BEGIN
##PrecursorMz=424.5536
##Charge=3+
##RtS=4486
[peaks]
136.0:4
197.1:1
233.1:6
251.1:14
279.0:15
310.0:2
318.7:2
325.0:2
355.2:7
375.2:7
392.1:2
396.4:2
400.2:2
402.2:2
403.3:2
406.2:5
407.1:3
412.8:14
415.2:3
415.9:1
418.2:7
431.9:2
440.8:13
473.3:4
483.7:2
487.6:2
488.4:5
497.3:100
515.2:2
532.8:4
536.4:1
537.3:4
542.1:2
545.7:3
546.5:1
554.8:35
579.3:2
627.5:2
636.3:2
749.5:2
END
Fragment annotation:
mz,ion
251.1,a_2
279.0,b_2
431.9,y_7-18(2+)
440.8,y_7(2+)
488.4,y_8-18(2+)
497.3,y_8(2+)
537.3,y_4
554.8,y_9(2+)
749.5,y_6
Top candidate: YDLMLVHTNR(+10.01)
How sure: 99%
Formula: C49[13C]6H88N12[15N]4O16S
Calculated monoisotopic mass: 1270.6368 Da
Error: +1.7 ppm
Intensity explained: 66%
Bond coverage: 5 of 9
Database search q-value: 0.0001
Source protein: Uncharacterized protein (NWMN_0798, A0A0H3KFA8)
Location: 27-36
Species: Staphylococcus aureus
Precursor neutral mass: 1270.639 Da
Order taken from the database: L5-V6, H7-R10

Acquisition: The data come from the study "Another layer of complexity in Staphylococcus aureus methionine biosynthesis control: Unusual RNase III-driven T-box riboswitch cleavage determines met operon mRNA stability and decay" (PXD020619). Origin (species): Staphylococcus aureus subsp. aureus str. Newman. Protein digestion was performed with trypsin. Spectra were acquired by CID fragmentation. Fragment tolerance: 0.5 m/z.